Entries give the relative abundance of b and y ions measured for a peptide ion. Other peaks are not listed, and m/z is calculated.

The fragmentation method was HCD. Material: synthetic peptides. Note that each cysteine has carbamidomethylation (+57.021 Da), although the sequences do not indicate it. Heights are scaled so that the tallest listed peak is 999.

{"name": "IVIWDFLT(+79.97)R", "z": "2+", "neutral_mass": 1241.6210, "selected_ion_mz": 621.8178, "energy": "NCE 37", "mass": [213.160, 175.119, 616.285, 731.312, 917.392, 326.244, 1030.476], "ab": [999, 380, 140, 140, 140, 70, 50], "assignment": ["b2", "y1", "y4", "y5", "y6", "b3", "y7"]}

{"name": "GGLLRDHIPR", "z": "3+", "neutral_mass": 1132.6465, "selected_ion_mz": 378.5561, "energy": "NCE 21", "mass": [453.767, 272.172, 375.206, 510.309, 385.256, 749.405, 431.748, 397.225, 261.661, 538.820, 175.119, 612.346, 115.050, 228.134, 193.132, 341.218, 637.342, 249.163, 319.174], "ab": [999, 879, 599, 450, 300, 300, 220, 210, 120, 100, 80, 80, 60, 60, 30, 30, 20, 10, 10], "assignment": ["y7^2", "y2", "b7^2", "y8^2", "y3", "b7", "b8^2", "y6^2", "y4^2", "y9^2", "y1", "b6", "b2", "b3", "y3^2", "b4", "y5", "b5^2", "y5^2"]}

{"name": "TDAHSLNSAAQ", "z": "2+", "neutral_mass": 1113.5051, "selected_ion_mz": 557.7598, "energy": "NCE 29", "mass": [147.076, 218.114, 968.443, 897.406, 739.337, 826.369, 425.178, 625.294, 512.210, 449.207, 413.688], "ab": [999, 569, 559, 280, 160, 160, 110, 80, 70, 50, 40], "assignment": ["y1", "y2", "b10", "b9", "b7", "b8", "b4", "b6", "b5", "b9^2", "b8^2"]}

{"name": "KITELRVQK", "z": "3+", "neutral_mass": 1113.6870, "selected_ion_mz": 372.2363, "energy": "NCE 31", "mass": [437.261, 873.515, 493.803, 772.468, 147.113, 643.425, 322.216, 371.235, 530.341, 386.737, 242.186, 484.798, 420.769, 275.171, 374.240, 472.277, 343.234], "ab": [999, 647, 568, 470, 451, 451, 353, 137, 118, 98, 78, 78, 59, 39, 39, 39, 20], "assignment": ["y7^2", "y7", "y8^2", "y6", "y1", "y5", "y5^2", "b6^2", "y4", "y6^2", "b2", "b8^2", "b7^2", "y2", "y3", "b4", "b3"]}

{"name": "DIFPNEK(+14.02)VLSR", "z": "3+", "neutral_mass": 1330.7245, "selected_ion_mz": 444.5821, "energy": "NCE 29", "mass": [552.314, 478.780, 229.118, 430.253, 859.500, 474.303, 616.414, 175.119, 745.457, 375.235], "ab": [999, 719, 80, 70, 40, 30, 30, 20, 20, 10], "assignment": ["y9^2", "y8^2", "b2", "y7^2", "y7", "y4", "y5", "y1", "y6", "y3"]}

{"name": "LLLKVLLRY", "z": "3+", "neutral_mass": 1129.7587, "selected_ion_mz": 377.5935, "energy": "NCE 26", "mass": [663.419, 509.345, 452.803, 396.261, 564.350, 791.514, 451.266, 227.175, 338.182, 567.423, 904.598, 182.081, 468.354, 282.679, 680.507], "ab": [999, 919, 789, 519, 490, 330, 290, 200, 50, 50, 40, 20, 20, 10, 10], "assignment": ["y5", "y8^2", "y7^2", "y6^2", "y4", "y6", "y3", "b2", "y2", "b5", "y7", "y1", "b4", "y4^2", "b6"]}

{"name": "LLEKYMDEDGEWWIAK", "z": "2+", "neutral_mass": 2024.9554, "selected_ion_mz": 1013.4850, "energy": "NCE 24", "mass": [1004.484, 835.880, 893.444, 900.401, 1133.526, 1379.594, 218.150, 331.234, 356.218, 517.313, 647.376, 889.457, 1542.657], "ab": [999, 666, 666, 666, 666, 666, 333, 333, 333, 333, 333, 333, 333], "assignment": ["y8", "y13^2", "b7", "y14^2", "y9", "y11", "y2", "y3", "b3", "y4", "b5", "y7", "y12"]}

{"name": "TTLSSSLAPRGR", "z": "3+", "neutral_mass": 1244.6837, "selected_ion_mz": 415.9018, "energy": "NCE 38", "mass": [465.759, 522.301, 422.243, 203.103, 378.727, 485.294, 556.331, 278.669, 232.140, 243.151, 930.512, 175.119, 335.211, 572.825, 756.448, 669.415, 843.480], "ab": [999, 430, 330, 180, 150, 140, 120, 90, 80, 70, 70, 60, 60, 60, 60, 50, 50], "assignment": ["y9^2", "y10^2", "y8^2", "b2", "y7^2", "y4", "y5", "y5^2", "y2", "y4^2", "y9", "y1", "y6^2", "y11^2", "y7", "y6", "y8"]}

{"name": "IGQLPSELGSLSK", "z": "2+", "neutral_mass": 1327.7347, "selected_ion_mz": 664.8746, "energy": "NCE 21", "mass": [917.494, 299.171, 412.255, 1030.578, 579.822, 608.333, 459.251, 491.282, 820.441, 1215.658, 515.793, 604.366, 147.113, 234.145, 725.383, 838.467, 171.113, 509.308, 733.409], "ab": [999, 410, 330, 150, 60, 60, 50, 40, 40, 40, 30, 30, 20, 20, 20, 20, 10, 10, 10], "assignment": ["y9", "b3", "b4", "y10", "y11^2", "y12^2", "y9^2", "y5", "y8", "y12", "y10^2", "y6", "y1", "y2", "b7", "b8", "b2", "b5", "y7"]}